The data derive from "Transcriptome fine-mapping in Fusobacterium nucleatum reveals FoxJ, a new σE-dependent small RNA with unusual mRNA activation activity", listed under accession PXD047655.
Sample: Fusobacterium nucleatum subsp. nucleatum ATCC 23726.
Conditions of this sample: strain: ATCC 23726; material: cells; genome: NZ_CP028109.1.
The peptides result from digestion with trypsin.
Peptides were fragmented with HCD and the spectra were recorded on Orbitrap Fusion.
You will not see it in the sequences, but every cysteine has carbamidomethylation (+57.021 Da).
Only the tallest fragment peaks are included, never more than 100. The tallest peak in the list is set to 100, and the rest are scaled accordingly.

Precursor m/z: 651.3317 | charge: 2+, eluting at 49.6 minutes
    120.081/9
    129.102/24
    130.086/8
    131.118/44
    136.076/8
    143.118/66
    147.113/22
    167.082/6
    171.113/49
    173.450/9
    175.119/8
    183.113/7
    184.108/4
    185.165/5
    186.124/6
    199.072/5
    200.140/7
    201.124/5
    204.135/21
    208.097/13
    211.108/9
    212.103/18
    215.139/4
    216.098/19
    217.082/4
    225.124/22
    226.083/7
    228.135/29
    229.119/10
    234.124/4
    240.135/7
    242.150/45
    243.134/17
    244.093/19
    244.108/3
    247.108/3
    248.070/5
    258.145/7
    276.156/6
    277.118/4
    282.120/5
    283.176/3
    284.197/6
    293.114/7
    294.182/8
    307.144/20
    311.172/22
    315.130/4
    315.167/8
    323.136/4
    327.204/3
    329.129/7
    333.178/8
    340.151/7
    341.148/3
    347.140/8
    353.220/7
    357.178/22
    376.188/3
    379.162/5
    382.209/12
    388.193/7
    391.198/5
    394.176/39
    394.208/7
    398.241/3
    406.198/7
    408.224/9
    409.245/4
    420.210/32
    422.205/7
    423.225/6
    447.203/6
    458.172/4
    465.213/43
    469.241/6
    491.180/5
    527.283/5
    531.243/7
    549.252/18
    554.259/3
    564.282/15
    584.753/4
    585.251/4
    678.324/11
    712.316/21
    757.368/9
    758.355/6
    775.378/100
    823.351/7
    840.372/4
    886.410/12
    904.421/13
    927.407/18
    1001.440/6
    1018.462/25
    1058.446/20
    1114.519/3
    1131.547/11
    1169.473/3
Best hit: AVLNEPNVASCK 0.99
Modified residues: only the fixed ones
Elemental formula: C54H92N16O19S
Precursor error: +3.3 ppm
Bond coverage: 10 of 11
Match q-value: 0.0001
Protein match: Lipoprotein (HMPREF0397_1037, D5RCV2)
Position in protein: 133-144
Species: Fusobacterium nucleatum
Residues the ladder does not order: A1-V2
Ions assigned:
mz,ion
147.113,y1
307.144,y2
394.176,y3
465.213,y4
564.282,y5
678.324,y6
775.378,y7
388.193,y7^2
904.421,y8
1018.462,y9
1131.547,y10
171.113,b2
284.197,b3
398.241,b4
527.283,b5
129.102,y1-H2O
130.086,y1-NH3
447.203,y4-H2O
757.368,y7-H2O
758.355,y7-NH3
886.410,y8-H2O
1001.440,y9-NH3
1114.519,y10-NH3
143.118,a2
240.135,int(VAS-H2O)
258.145,int(VAS)
311.172,int(PNV)
323.136,int(NEP-H2O)
327.204,int(VLN)
341.148,int(NEP)
357.178,int(LNE)
382.209,int(PNVA)
469.241,int(PNVAS)
Probable co-eluting peptide: LQMSQYESEGK, 2+, precursor 650.30. Ions: y2 204.135, b2 242.150, y3 333.178, y4 420.210, y5 549.252, y6 712.316, y7 840.372, y8 927.407, y9 1058.446